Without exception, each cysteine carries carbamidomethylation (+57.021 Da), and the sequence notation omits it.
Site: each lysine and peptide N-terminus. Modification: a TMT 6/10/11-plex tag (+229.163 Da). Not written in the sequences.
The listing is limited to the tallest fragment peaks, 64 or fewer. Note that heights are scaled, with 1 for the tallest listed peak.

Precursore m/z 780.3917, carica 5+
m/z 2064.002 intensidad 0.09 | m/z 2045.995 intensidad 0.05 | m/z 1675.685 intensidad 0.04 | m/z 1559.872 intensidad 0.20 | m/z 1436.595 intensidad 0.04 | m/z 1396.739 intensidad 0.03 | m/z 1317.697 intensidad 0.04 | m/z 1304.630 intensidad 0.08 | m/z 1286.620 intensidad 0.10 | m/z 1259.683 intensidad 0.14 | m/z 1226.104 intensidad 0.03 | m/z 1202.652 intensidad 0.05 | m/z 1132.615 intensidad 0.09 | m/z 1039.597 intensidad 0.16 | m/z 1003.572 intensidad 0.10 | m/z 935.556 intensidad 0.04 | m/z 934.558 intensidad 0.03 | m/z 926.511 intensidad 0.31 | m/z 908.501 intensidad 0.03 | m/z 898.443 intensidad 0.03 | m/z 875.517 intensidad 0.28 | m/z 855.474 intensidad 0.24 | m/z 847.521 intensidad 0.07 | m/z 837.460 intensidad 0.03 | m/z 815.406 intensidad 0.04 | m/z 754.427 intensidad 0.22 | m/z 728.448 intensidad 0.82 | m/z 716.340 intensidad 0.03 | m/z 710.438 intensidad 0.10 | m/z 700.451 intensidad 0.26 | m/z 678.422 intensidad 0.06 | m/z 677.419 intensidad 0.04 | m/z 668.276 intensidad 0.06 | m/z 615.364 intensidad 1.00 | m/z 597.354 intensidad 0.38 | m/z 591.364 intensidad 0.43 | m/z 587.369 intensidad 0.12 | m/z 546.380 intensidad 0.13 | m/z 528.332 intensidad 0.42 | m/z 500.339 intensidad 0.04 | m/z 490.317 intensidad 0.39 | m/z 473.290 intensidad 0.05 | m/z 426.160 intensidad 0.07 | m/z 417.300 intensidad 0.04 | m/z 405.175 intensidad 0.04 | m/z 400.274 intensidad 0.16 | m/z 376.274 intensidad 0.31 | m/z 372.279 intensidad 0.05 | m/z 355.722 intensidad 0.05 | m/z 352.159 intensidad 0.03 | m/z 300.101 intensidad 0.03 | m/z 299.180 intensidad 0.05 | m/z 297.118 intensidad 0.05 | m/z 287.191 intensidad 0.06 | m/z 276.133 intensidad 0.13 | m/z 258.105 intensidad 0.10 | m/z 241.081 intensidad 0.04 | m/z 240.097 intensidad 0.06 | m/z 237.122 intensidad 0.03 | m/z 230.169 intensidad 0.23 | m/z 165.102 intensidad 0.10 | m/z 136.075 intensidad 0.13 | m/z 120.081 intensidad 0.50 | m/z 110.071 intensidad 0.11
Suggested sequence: GLQSIFQEQGMAESVHTWQDHGYLATYTNK
Estimated confidence: 99%
Lower-ranked matches: none close
PTMs: only the fixed ones | Bonds covered: 20 of 29 | Measured neutral mass: 3896.922 Da | Stretches of unproven order: Q9-G10, M11-V15, H16-D20
Ions assigned:
m/z 2064.002 intensidad 0.09 "y15+" | m/z 2045.995 intensidad 0.05 "y15-H2O+" | m/z 1675.685 intensidad 0.04 "unknown" | m/z 1559.872 intensidad 0.20 "unknown" | m/z 1436.595 intensidad 0.04 "unknown" | m/z 1396.739 intensidad 0.03 "y10+" | m/z 1317.697 intensidad 0.04 "b10+" | m/z 1304.630 intensidad 0.08 "unknown" | m/z 1286.620 intensidad 0.10 "unknown" | m/z 1259.683 intensidad 0.14 "y9+" | m/z 1226.104 intensidad 0.03 "unknown" | m/z 1202.652 intensidad 0.05 "y8+" | m/z 1132.615 intensidad 0.09 "b8+" | m/z 1039.597 intensidad 0.16 "y7+" | m/z 1003.572 intensidad 0.10 "b7+" | m/z 935.556 intensidad 0.04 "unknown" | m/z 934.558 intensidad 0.03 "unknown" | m/z 926.511 intensidad 0.31 "y6+" | m/z 908.501 intensidad 0.03 "y6-H2O+" | m/z 898.443 intensidad 0.03 "unknown" | m/z 875.517 intensidad 0.28 "b6+" | m/z 855.474 intensidad 0.24 "y5+" | m/z 847.521 intensidad 0.07 "a6+" | m/z 837.460 intensidad 0.03 "y5-H2O+" | m/z 815.406 intensidad 0.04 "unknown" | m/z 754.427 intensidad 0.22 "y4+" | m/z 728.448 intensidad 0.82 "b5+" | m/z 716.340 intensidad 0.03 "unknown" | m/z 710.438 intensidad 0.10 "b5-H2O+" | m/z 700.451 intensidad 0.26 "a5+" | m/z 678.422 intensidad 0.06 "unknown" | m/z 677.419 intensidad 0.04 "unknown" | m/z 668.276 intensidad 0.06 "unknown" | m/z 615.364 intensidad 1.00 "b4+" | m/z 597.354 intensidad 0.38 "b4-H2O+" | m/z 591.364 intensidad 0.43 "y3+" | m/z 587.369 intensidad 0.12 "a4+" | m/z 546.380 intensidad 0.13 "unknown" | m/z 528.332 intensidad 0.42 "b3+" | m/z 500.339 intensidad 0.04 "a3+" | m/z 490.317 intensidad 0.39 "y2+" | m/z 473.290 intensidad 0.05 "y2-NH3+" | m/z 426.160 intensidad 0.07 "unknown" | m/z 417.300 intensidad 0.04 "unknown" | m/z 405.175 intensidad 0.04 "internal-FQE" | m/z 400.274 intensidad 0.16 "b2+" | m/z 376.274 intensidad 0.31 "y1+" | m/z 372.279 intensidad 0.05 "a2+" | m/z 355.722 intensidad 0.05 "unknown" | m/z 352.159 intensidad 0.03 "unknown" | m/z 300.101 intensidad 0.03 "unknown" | m/z 299.180 intensidad 0.05 "unknown" | m/z 297.118 intensidad 0.05 "unknown" | m/z 287.191 intensidad 0.06 "b1+" | m/z 276.133 intensidad 0.13 "internal-FQ" | m/z 258.105 intensidad 0.10 "internal-QE" | m/z 241.081 intensidad 0.04 "unknown" | m/z 240.097 intensidad 0.06 "internal-QE-H2O" | m/z 237.122 intensidad 0.03 "unknown" | m/z 230.169 intensidad 0.23 "tag ion" | m/z 165.102 intensidad 0.10 "unknown" | m/z 136.075 intensidad 0.13 "immonium Y" | m/z 120.081 intensidad 0.50 "immonium F" | m/z 110.071 intensidad 0.11 "immonium H"

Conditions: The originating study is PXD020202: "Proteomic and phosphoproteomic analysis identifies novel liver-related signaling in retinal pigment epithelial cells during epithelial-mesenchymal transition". The material is from Homo sapiens. Sample conditions: strain: hiPSC-derived retinal pigment epithelium (from IMR-90 fibroblast iPSCs); material: cells. Digestion: trypsin. Instrument = Q Exactive. Fragment peaks have been charge-reduced to 1+ wherever their charge could be determined.